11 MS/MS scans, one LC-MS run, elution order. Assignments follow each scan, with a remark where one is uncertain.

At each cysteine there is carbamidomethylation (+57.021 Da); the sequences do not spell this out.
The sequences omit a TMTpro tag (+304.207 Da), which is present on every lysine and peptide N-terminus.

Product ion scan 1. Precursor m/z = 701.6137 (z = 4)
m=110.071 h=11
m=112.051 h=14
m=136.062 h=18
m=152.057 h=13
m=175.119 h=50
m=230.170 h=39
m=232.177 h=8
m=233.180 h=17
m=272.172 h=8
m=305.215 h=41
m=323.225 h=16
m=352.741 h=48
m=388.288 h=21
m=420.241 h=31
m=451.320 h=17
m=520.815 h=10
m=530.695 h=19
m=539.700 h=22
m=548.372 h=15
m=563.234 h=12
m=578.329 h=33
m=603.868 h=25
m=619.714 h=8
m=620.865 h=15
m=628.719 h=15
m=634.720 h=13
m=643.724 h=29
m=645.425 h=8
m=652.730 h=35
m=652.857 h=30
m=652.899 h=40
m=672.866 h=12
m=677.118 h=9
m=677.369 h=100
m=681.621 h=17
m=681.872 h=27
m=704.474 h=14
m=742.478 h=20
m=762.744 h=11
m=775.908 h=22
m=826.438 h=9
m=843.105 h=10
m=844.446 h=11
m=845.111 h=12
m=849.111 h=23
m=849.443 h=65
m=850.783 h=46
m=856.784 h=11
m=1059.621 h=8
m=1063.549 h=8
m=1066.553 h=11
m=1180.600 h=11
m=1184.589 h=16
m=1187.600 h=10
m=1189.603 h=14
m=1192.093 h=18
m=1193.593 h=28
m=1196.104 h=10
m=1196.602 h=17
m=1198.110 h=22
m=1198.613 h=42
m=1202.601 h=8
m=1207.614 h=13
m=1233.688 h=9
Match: DSKTDSTESSGTQS(ph)PKR, fairly high, 85%; alternatively DSKTDSTESSGT(ph)QSPKR, very low, 5%
Localization is not certain.
Calculated mass: 2802.4218 Da | Precursor error: +1.4 ppm | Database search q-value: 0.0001 | Taxon: Homo sapiens
Ions assigned, assuming the first:
175.119: y1
704.474: y3
352.741: y3++
420.241: b1
520.815: b4++
578.329: b5++
1059.621: y7-H3PO4
1233.688: y9-H3PO4
681.872: y10-H3PO4++
775.908: y12-H3PO4++
677.118: p-H3PO4++++
305.215: cleaved tag

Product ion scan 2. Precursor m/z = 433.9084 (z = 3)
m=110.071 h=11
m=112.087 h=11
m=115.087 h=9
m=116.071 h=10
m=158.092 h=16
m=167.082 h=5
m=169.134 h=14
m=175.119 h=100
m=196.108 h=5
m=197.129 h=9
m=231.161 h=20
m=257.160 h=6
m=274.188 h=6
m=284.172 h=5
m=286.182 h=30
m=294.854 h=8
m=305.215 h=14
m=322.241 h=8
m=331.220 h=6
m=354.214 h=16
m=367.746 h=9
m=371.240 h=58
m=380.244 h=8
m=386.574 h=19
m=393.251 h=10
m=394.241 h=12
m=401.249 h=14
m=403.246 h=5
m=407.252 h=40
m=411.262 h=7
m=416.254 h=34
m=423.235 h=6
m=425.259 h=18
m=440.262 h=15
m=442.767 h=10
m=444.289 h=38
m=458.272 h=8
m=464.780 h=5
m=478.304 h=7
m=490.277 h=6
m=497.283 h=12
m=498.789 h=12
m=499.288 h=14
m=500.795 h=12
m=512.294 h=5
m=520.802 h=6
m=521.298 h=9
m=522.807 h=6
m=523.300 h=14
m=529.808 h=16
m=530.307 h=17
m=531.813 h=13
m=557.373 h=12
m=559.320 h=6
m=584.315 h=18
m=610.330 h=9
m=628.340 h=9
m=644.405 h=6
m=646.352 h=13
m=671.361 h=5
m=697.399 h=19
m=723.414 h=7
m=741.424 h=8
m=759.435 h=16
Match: RLSTS(ph)PVR, medium, 70%; alternatively RLS(ph)TSPVR, very low, 15%; alternatively RLST(ph)SPVR, very low, 15%
Localization is not certain.
Taxon: Homo sapiens
Ions assigned, assuming the first:
175.119: y1
274.188: y2
371.240: y3
231.161: b1++
331.220: b3++
158.092: y1-NH3
257.160: y2-NH3
354.214: y3-NH3
440.262: y4-H3PO4
628.340: y6-H3PO4
741.424: y7-H3PO4
557.373: b2-NH3
644.405: b3-NH3
416.254: b5-H3PO4++
464.780: b6-H3PO4++
401.249: p-H3PO4+++
112.087: immonium R-NH3
305.215: cleaved tag

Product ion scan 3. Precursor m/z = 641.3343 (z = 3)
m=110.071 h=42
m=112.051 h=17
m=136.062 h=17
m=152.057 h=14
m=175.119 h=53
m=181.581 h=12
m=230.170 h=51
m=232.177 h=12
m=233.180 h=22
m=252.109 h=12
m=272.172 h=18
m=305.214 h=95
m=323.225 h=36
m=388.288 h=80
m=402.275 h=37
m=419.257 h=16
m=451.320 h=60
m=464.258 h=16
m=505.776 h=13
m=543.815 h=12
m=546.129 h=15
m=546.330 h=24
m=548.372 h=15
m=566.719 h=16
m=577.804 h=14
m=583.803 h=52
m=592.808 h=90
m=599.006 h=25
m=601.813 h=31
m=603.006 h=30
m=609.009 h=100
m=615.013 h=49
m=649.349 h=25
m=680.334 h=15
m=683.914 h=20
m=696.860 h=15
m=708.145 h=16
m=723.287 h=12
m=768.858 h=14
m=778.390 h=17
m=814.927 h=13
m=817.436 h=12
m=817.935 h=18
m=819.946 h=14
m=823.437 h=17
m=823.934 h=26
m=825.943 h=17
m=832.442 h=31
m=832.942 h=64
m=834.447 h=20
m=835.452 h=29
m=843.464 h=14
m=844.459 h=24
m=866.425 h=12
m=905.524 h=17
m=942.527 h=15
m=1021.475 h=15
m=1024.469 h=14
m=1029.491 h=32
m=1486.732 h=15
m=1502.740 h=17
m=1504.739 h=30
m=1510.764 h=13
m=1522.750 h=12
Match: NTEESSS(ph)PVRK, low, 60%; alternatively NTEES(ph)SSPVRK, very low, 15%; alternatively NTEESS(ph)SPVRK, very low, 15%
Localization is not certain.
Taxon: Homo sapiens
Ions assigned, assuming the first:
451.320: y1
402.275: y4++
419.257: b1
649.349: b3
778.390: b4
1021.475: b7-H3PO4
305.214: cleaved tag

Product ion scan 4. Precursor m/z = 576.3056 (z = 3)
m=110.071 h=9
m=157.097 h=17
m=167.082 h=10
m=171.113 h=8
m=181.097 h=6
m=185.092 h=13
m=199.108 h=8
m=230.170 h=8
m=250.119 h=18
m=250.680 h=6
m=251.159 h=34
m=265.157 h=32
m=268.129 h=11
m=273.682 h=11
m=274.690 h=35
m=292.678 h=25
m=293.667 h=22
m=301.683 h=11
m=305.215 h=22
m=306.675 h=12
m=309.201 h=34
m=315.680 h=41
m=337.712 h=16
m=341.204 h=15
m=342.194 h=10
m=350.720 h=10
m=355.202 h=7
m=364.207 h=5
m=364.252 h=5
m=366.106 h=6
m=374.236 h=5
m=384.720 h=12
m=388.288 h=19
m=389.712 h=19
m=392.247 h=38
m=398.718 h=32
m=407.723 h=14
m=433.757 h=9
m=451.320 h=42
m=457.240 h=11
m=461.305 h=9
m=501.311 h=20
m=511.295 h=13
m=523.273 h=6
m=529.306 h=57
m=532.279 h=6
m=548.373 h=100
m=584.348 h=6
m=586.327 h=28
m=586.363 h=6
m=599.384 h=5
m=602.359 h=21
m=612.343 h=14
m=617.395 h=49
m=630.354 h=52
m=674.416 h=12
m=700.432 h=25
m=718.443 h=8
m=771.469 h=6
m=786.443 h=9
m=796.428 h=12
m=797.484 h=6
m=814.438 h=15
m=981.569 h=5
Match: SHTPSPTS(ph)PK, high, 99%
Calculated mass: 1725.8948 Da | Precursor error: +0.1 ppm | Taxon: Homo sapiens
Ions assigned:
451.320: y1
548.373: y2
274.690: y2++
457.240: y5++
392.247: b1
529.306: b2
265.157: b2++
630.354: b3
315.680: b3++
364.207: b4++
814.438: b5
407.723: b5++
617.395: y3-H3PO4
309.201: y3-H3PO4++
718.443: y4-H3PO4
511.295: b2-H2O
612.343: b3-H2O
306.675: b3-H2O++
355.202: b4-H2O++
796.428: b5-H2O
398.718: b5-H2O++
364.252: a1
501.311: a2
602.359: a3
786.443: a5
157.097: internal-PS-CO
167.082: internal-PS-H2O
171.113: internal-TP-CO
181.097: internal-TP-H2O
185.092: internal-PS
199.108: internal-TP
366.106: internal-PTS(ph)
110.071: immonium H
305.215: cleaved tag

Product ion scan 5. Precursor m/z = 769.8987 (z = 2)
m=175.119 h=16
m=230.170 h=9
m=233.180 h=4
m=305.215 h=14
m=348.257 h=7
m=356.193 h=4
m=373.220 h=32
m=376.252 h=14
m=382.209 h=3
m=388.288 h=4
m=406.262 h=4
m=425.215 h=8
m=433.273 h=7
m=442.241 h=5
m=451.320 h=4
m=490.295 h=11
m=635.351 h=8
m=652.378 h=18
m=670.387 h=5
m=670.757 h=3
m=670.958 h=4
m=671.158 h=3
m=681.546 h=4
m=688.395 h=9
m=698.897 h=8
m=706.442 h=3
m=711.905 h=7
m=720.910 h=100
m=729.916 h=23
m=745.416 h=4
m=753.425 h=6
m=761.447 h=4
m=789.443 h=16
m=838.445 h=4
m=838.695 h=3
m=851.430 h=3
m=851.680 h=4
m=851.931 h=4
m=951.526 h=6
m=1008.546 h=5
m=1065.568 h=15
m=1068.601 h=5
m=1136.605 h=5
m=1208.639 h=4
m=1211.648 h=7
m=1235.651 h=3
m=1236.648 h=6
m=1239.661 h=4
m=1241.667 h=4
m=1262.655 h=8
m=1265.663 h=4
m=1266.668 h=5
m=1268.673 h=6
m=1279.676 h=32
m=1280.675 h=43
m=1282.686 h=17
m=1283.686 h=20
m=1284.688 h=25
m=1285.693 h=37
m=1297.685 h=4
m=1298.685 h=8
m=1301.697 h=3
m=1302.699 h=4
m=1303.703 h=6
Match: AGGPTTPLS(ph)PTR, high, 99%
Calculated mass: 1537.7826 Da | Precursor error: +0.2 ppm | Taxon: Homo sapiens
Ions assigned:
175.119: y1
373.220: y3
376.252: b1
433.273: b2
490.295: b3
688.395: b5
789.443: b6
356.193: y3-NH3
442.241: y4-H3PO4
652.378: y6-H3PO4
753.425: y7-H3PO4
951.526: y9-H3PO4
1008.546: y10-H3PO4
1065.568: y11-H3PO4
670.387: b5-H2O
1068.601: b9-H3PO4
348.257: a1
761.447: a6
720.910: p-H3PO4++
305.215: cleaved tag

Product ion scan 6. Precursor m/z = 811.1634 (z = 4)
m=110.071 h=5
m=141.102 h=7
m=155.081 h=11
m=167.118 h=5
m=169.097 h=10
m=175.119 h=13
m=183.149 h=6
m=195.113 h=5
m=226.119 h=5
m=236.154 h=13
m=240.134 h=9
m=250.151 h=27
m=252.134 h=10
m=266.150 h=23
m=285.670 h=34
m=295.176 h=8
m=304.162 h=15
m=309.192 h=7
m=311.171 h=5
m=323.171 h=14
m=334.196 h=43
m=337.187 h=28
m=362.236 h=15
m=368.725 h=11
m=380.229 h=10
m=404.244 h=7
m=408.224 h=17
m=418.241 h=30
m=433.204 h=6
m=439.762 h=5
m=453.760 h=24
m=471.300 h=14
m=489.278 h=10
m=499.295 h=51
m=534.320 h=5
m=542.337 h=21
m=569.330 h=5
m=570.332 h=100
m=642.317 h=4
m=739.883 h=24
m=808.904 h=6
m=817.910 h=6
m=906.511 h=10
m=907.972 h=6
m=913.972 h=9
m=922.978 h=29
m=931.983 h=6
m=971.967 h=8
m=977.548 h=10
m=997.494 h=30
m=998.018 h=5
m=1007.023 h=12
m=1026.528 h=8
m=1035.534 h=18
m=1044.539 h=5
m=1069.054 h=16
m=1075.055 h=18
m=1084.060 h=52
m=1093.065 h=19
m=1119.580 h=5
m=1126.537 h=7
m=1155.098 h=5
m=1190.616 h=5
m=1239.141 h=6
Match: GHAPPAAAPGPAPLSS(ph)PVREPPQLEEER, fairly high, 85%; alternatively GHAPPAAAPGPAPLS(ph)SPVREPPQLEEER, very low, 15%
Localization is not certain.
Calculated mass: 3240.6253 Da | Precursor error: -0.3 ppm | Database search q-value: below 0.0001 | Taxon: Homo sapiens
Ions assigned, assuming the first:
175.119: y1
304.162: y2
433.204: y3
997.494: y8
1126.537: y9
739.883: y12++
971.967: y16++
362.236: b1
499.295: b2
250.151: b2++
570.332: b3
285.670: b3++
334.196: b4++
418.241: b6++
906.511: b7
453.760: b7++
977.548: b8
489.278: b8++
817.910: y14-H3PO4++
922.978: y16-H3PO4++
1007.023: y18-H3PO4++
1035.534: y19-H3PO4++
1084.060: y20-H3PO4++
1119.580: y21-H3PO4++
1155.098: y22-H3PO4++
1190.616: y23-H3PO4++
1239.141: y24-H3PO4++
471.300: a2
542.337: a3
141.102: internal-AP-CO
155.081: internal-PG
167.118: internal-PP-CO
169.097: internal-AP
195.113: internal-PP
226.119: internal-PQ
240.134: internal-PAA
252.134: internal-PGP
266.150: internal-APP
311.171: internal-PAAA
323.171: internal-PPQ
337.187: internal-APPA
408.224: internal-PPAAA
110.071: immonium H

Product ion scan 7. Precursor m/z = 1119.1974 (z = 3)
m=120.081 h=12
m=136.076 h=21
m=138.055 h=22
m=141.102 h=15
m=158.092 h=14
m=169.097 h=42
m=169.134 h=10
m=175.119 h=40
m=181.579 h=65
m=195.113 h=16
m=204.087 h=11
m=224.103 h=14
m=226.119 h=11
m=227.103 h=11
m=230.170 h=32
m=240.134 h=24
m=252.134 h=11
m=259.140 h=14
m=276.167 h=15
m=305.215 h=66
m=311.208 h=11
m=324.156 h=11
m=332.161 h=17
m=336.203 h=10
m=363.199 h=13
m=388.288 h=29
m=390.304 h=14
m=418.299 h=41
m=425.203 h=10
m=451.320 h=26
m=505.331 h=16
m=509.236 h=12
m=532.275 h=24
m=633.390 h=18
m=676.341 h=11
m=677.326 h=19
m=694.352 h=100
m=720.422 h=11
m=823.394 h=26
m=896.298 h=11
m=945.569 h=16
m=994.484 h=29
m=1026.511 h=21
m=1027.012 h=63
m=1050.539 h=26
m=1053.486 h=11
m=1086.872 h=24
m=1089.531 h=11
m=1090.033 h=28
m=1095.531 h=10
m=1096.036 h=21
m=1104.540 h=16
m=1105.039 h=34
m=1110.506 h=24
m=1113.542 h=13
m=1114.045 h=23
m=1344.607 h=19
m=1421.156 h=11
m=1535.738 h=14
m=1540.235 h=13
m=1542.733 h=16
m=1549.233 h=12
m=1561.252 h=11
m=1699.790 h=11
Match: LSQSSQDSS(ph)PVRNLQSFGTEEPAYSTR, medium, 80%; alternatively LSQSSQDS(ph)SPVRNLQSFGTEEPAYSTR, very low, 15%
Localization is not certain.
Taxon: Homo sapiens
Ions assigned, assuming the first:
175.119: y1
276.167: y2
363.199: y3
694.352: y6
823.394: y7
1053.486: y9
1110.506: y10
1344.607: y12
1699.790: y15
1026.511: y18++
418.299: b1
505.331: b2
633.390: b3
720.422: b4
1050.539: b7
158.092: y1-NH3
259.140: y2-NH3
509.236: y4-NH3
676.341: y6-H2O
677.326: y6-NH3
1104.540: y20-H3PO4++
390.304: a1
332.161: internal-PAY
120.081: immonium F
136.076: immonium Y
305.215: cleaved tag
1105.039: y20-H3PO4++ iso1

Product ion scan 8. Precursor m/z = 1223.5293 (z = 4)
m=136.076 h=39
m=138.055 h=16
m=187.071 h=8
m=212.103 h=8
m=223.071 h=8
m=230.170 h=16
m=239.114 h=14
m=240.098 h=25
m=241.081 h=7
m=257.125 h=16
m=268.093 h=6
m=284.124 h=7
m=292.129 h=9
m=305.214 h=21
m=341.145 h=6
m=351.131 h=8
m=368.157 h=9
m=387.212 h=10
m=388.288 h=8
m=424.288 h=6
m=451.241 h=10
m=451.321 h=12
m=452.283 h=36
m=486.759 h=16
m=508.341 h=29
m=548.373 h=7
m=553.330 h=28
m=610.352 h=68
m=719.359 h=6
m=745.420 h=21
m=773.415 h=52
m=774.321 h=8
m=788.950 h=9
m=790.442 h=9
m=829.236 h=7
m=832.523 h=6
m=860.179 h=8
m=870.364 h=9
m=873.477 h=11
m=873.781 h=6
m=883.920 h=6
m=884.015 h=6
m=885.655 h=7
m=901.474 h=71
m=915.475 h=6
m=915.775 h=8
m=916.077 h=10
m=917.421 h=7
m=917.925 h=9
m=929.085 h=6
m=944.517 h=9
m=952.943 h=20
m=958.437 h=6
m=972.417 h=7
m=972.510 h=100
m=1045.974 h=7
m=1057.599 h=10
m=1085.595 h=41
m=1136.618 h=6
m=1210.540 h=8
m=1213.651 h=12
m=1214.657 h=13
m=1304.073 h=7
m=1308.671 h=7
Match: unassigned

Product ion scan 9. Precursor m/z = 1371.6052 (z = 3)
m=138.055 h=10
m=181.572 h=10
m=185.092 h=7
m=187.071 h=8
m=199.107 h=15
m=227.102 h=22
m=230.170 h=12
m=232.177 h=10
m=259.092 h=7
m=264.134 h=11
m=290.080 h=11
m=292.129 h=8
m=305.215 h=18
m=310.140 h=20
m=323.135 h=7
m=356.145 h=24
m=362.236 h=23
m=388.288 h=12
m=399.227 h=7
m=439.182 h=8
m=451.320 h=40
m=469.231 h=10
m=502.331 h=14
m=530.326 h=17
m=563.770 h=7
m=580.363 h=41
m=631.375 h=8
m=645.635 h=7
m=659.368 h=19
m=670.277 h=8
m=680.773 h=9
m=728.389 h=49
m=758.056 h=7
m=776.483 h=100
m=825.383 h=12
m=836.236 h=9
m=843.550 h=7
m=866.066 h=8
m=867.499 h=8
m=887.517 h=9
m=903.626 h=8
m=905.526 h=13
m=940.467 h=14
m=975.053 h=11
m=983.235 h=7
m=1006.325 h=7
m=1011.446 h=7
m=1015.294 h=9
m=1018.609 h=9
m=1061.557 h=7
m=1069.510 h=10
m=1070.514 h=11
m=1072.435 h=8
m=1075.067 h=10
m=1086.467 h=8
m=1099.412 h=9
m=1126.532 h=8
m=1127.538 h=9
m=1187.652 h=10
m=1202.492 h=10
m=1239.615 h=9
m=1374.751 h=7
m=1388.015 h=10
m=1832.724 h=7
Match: GPAES(ph)PDEGITTTEGEGECEQT(ph)PEELEPVEK, low, 50%; alternatively GPAES(ph)PDEGIT(ph)TTEGEGECEQTPEELEPVEK, very low, 15%; alternatively GPAES(ph)PDEGITT(ph)TEGEGECEQTPEELEPVEK, very low, 10%; alternatively GPAES(ph)PDEGITTT(ph)EGEGECEQTPEELEPVEK, very low, 10%
Localization is not certain.
Taxon: Homo sapiens
Ions assigned, assuming the first:
451.320: y1
580.363: y2
776.483: y4
905.526: y5
1018.609: y6
362.236: b1
530.326: b3
659.368: b4
887.517: y5-H2O
728.389: b5-H3PO4
940.467: b7-H3PO4
1069.510: b8-H3PO4
1126.532: b9-H3PO4
1239.615: b10-H3PO4
502.331: a3
631.375: a4
187.071: internal-EG
199.107: internal-PE-CO
227.102: internal-PE
259.092: internal-EE
290.080: internal-EC
356.145: internal-PEE
469.231: internal-PEEL
305.215: cleaved tag
1070.514: b8-H3PO4 iso1
1127.538: b9-H3PO4 iso1

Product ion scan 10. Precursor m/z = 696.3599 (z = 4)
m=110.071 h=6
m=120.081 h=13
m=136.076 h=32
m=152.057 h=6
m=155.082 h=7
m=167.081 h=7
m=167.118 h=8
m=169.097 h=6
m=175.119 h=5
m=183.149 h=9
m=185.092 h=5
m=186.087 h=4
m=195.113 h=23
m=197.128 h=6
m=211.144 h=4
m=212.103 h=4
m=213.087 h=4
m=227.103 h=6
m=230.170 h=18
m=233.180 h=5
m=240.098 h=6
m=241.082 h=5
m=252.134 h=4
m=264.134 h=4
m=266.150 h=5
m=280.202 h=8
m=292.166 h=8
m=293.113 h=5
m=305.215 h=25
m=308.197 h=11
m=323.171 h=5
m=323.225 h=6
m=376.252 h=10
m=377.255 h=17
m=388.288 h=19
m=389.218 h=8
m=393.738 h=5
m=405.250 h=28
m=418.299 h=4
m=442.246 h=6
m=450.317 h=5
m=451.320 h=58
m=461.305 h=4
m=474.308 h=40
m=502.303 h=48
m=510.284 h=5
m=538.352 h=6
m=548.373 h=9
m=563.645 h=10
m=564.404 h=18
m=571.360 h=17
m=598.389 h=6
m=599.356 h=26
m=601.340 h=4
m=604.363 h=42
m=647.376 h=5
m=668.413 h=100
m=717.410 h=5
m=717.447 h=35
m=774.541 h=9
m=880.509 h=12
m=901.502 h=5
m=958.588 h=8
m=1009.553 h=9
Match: AIDIYEQVGTNAM(ox)DS(ph)PLLK, fairly high, 95%; alternatively AIDIYEQVGT(ph)NAM(ox)DSPLLK, very low, 5%
Localization is not certain.
Calculated mass: 2781.4157 Da | Precursor error: -1.9 ppm | Taxon: Homo sapiens
Ions assigned, assuming the first:
451.320: y1
564.404: y2
774.541: y4
376.252: b1
604.363: b3
717.447: b4
880.509: b5
1009.553: b6
958.588: y6-H3PO4
136.076: immonium Y
305.215: cleaved tag

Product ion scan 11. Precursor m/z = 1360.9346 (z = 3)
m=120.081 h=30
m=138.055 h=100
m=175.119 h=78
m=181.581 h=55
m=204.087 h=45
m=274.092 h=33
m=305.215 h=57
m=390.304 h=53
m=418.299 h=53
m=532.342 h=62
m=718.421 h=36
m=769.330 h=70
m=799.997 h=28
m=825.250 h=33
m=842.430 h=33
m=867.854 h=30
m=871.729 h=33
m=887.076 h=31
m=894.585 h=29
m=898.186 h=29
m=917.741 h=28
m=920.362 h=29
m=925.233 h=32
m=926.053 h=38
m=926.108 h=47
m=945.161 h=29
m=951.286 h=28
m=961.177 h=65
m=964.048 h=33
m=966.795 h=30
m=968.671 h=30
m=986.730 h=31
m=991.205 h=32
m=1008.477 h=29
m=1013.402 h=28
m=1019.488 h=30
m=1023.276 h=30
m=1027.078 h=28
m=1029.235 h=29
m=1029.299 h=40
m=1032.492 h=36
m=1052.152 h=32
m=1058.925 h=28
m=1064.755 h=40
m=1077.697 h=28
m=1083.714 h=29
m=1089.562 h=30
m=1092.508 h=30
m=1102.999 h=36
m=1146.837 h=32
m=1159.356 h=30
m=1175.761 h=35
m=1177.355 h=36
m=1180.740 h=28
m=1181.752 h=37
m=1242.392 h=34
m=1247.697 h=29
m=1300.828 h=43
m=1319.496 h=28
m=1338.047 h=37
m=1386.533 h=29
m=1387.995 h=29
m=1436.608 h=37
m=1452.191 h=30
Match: LNWLS(ph)VDFNNWKDWEDDSDEDMSNFDR, low, 55%; alternatively LNWLSVDFNNWKDWEDDS(ph)DEDMSNFDR, very low, 5%
Localization is not certain.
Ions assigned, assuming the first:
175.119: y1
769.330: y6
1013.402: y8
418.299: b1
532.342: b2
718.421: b3
390.304: a1
120.081: immonium F
305.215: cleaved tag

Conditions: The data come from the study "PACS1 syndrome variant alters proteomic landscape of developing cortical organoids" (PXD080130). The sample originates from Homo sapiens. The sample: material: cortical organoids. The peptides come from proteins digested with trypsin. The fragmentation method was HCD, and the measurements were made on Orbitrap Fusion Lumos.